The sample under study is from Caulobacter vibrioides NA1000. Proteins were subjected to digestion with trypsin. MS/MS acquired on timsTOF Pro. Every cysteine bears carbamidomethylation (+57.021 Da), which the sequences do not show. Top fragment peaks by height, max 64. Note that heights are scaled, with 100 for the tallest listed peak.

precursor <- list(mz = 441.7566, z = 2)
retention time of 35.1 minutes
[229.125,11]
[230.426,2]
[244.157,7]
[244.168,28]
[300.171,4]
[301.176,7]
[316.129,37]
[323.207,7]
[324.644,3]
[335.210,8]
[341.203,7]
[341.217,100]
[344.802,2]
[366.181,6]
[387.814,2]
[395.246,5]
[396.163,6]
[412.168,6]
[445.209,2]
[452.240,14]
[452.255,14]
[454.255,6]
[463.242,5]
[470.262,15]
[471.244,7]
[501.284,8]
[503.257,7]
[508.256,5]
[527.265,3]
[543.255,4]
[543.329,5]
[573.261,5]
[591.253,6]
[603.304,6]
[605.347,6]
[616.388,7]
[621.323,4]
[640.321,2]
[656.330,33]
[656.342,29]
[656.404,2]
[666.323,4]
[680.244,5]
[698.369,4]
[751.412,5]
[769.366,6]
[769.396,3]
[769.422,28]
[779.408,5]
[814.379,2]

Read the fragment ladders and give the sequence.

The precursor is at m/z 441.7566, its charge is 2+, and its neutral mass is 881.499 Da.

y series, reading in from the C-terminus, initial value water plus a proton (19.018):
y2 244.168: +225.150 = maybe K + P; order not shown
y3 341.217: +97.049 = P
y4 470.262: +129.045 = E
y5 656.342: +186.080 = W
y6 769.422: +113.080 = L/I
How far from the last y ion to MH+? 113.08 = L/I

What the steps support is LLWEP<225.150>; they leave the rest open. Any L could be I.

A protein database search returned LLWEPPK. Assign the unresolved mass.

PK weighs 225.148, for the gap of 225.150.
Total: 881.501 Da calculated, 881.499 Da from the precursor.

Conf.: confident
Fragment ions: y2 = 244.168 | internal-LW = 300.171 | internal-WE = 316.129 | y3-H2O = 323.207 | y3 = 341.217 | b3-H2O = 395.246 | y4-H2O = 452.255 | y4 = 470.262 | y5 = 656.342 | y6-H2O = 751.412 | y6 = 769.422